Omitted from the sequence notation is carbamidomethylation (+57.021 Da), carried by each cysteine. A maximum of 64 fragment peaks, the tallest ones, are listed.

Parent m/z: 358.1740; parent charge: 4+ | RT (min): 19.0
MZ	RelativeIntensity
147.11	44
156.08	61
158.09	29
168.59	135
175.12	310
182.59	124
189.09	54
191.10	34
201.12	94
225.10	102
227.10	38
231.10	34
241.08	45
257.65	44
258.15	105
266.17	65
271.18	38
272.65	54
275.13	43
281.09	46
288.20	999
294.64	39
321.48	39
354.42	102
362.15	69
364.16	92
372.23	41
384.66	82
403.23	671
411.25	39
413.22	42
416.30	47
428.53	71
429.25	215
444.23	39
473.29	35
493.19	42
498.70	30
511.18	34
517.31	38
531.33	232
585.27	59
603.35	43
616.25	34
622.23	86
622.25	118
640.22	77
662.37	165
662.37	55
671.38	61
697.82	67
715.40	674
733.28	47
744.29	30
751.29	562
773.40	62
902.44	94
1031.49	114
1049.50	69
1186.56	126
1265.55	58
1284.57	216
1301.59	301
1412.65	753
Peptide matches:
- KN(deam)HEEEMKDLR, probability 0.85
- none of these, probability 0.15
Precursor error: +0.1 ppm | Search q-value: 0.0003 | Source protein: Keratin, type I cytoskeletal 10 (KRT10, P13645) | Observed mass: 1428.667 Da | Residues the ladder does not order: none
Interpreted peaks: [(175.12, "y1"), (288.20, "y2"), (403.23, "y3"), (531.33, "y4"), (266.17, "y4++"), (662.37, "y5"), (1049.50, "y8"), (1186.56, "y9"), (1301.59, "y10"), (191.10, "b3++"), (384.66, "b6++"), (158.09, "y1-NH3"), (271.18, "y2-NH3"), (257.65, "y4-NH3++"), (773.40, "y6-H2O"), (902.44, "y7-H2O"), (1031.49, "y8-H2O"), (585.27, "y9-NH3++"), (1284.57, "y10-NH3"), (227.10, "b2-NH3"), (364.16, "b3-NH3"), (182.59, "b3-NH3++"), (622.25, "b5-NH3"), (751.29, "b6-NH3"), (511.18, "int(N(deam)HEE)")]

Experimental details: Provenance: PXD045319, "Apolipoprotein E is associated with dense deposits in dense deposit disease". Organism(s): Homo sapiens. Experimental condition: material: laser-microdissected glomeruli (FFPE kidney biopsy); clinical group: dense deposit disease. The protease used was trypsin.